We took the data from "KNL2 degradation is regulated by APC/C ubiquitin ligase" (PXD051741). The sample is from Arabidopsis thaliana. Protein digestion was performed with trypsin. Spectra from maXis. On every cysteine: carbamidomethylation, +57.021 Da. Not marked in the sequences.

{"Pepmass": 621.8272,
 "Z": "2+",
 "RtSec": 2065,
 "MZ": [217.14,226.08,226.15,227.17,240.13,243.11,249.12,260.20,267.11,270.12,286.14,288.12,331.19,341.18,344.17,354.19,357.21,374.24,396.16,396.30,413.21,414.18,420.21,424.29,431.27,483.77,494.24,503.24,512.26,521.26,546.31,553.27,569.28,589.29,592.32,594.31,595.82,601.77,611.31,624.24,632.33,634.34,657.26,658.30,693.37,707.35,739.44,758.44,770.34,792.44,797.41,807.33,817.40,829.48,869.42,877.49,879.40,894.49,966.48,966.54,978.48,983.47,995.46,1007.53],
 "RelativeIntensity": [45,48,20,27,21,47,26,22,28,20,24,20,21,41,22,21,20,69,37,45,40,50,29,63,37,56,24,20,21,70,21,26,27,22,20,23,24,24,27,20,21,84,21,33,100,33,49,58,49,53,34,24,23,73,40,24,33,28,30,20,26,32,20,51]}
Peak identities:
249.12  a(2)
260.20  y(2)
357.21  y(3)-NH3
374.24  y(3)
396.16  b(3)-H2O
414.18  b(3)
483.77  y(9) 2+
657.26  b(6)
758.44  y(7)
770.34  b(7)
829.48  y(8)
869.42  b(8)
966.54  y(9)
983.47  b(9)
Best match: FEHAGDLVNIK
Confidence in the match: 99%
Next best: none
PTMs: none
Formula: C56H87N15O17
Monoisotopic mass: 1241.6404 Da
Mass error: -0.5 ppm
Share of listed intensity explained: 26%
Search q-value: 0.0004
Precursor neutral mass: 1241.640 Da
Specificity: one end was not made by the enzyme
Stretches of unproven order: F1-E2, G5-D6, I10-K11